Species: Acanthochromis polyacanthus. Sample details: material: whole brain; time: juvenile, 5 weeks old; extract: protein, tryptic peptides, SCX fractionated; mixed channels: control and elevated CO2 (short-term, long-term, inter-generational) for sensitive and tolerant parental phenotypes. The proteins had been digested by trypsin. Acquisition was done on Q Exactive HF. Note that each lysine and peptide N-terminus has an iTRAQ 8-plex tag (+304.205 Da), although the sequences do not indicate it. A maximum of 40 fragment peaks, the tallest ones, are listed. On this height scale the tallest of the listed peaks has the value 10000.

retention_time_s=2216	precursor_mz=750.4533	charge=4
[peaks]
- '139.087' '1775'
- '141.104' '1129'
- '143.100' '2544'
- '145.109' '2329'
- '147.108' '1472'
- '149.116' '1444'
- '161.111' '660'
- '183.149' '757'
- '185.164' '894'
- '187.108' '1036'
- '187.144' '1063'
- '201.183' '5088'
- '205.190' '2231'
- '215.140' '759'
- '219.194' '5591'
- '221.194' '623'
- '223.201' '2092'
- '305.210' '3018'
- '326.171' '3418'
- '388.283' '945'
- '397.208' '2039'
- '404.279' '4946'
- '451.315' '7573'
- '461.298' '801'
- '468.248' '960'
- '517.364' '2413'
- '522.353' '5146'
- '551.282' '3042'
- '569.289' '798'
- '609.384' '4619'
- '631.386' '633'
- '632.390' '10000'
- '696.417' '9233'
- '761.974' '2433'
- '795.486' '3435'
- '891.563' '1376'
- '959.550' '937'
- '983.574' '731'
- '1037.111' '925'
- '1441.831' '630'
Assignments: 451.315 -> y1, 522.353 -> y2, 609.384 -> y3, 696.417 -> y4, 795.486 -> y5, 404.279 -> b1, 517.364 -> b2, 632.390 -> b3, 761.974 -> b8(2+), 959.550 -> b6-H2O, 1037.111 -> b14-H2O(2+), 187.108 -> internal VS, 187.144 -> internal TI-CO, 215.140 -> internal TI, 326.171 -> internal IDP, 397.208 -> internal PLDA, 569.289 -> internal PLDAAT, 891.563 -> internal PFTIK, 305.210 -> intact tag
Proposed peptide: VIDPFTIKPLDAATIVSSAK [0.90]
Mods: only the fixed ones
Share of listed intensity explained: 64%
Protein match: Transketolase (A0A3Q1FBG6)
Organism: Acanthochromis polyacanthus
Observed mass: 2997.784 Da